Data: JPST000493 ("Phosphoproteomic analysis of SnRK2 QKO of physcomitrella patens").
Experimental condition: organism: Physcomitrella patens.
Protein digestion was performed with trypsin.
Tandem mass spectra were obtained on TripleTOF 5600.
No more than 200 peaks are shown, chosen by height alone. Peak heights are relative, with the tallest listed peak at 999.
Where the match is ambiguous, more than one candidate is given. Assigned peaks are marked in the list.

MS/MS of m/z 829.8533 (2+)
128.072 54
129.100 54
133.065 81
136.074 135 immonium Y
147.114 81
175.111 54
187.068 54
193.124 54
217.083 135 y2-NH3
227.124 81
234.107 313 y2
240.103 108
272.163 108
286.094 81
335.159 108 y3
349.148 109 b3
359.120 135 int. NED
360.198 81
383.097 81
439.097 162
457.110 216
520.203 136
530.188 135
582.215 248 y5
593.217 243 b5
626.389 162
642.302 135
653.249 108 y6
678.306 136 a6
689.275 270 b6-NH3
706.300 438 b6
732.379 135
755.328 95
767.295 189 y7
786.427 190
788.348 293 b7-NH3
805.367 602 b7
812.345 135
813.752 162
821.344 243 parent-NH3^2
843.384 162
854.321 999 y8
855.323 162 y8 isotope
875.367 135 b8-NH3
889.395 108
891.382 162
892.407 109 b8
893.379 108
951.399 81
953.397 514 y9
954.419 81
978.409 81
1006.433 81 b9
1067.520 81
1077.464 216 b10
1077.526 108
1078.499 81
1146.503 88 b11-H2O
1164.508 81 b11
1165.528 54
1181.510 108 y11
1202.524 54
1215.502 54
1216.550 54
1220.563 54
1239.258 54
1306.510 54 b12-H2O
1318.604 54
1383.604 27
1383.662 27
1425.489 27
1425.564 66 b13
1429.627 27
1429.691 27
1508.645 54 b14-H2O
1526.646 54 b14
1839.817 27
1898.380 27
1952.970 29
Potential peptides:
1. YANEDIVSNASC[Carbamidomethyl]TTN 99%
Formula: C66H103N19O29S
Share of listed intensity explained: 60%
Bond coverage: 12 of 14
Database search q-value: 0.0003
Cleavage: one end was not made by the enzyme
Residues whose order the peaks leave open: Y1-N3